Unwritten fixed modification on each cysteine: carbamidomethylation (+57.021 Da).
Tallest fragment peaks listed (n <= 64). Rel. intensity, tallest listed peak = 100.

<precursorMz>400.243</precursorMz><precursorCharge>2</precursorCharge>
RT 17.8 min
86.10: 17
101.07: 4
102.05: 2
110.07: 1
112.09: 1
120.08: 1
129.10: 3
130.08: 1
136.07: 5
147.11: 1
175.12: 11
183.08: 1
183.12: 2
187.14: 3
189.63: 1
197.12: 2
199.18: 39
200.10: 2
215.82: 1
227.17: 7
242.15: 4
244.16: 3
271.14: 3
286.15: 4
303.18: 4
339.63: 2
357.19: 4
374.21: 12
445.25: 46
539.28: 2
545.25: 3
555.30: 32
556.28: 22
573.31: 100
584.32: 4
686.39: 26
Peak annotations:
mz,ion
175.12,y1 +R
303.18,y2 +Q
374.21,y3 +A
445.25,y4 +A
573.31,y5 +Q
686.39,y6 +L
227.17,b2 +LL
286.15,y2-NH3
357.19,y3-NH3
556.28,y5-NH3
199.18,a2
200.10,QA internal
242.15,LQ internal
86.10,L/I immonium
101.07,Q immonium
112.09,R-NH3 immonium
Proposed peptide: LLQAAQR
Certainty: very high, 99%
Modified residues: none
Formula: C34H62N12O10
Calculated mass: 798.4712 Da
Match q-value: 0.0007
Precursor neutral mass: 798.471 Da

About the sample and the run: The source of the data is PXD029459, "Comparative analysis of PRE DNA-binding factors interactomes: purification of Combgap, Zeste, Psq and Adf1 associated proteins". In terms of species, the sample is from Drosophila melanogaster. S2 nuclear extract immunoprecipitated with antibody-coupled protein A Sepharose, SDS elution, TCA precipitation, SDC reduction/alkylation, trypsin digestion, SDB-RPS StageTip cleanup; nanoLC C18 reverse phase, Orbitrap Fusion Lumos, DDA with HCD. Experimental condition: strain: S2 cells; material: nuclear extract; extract: immunoprecipitation eluate. The digestion used trypsin. Which instrument? Orbitrap Fusion Lumos.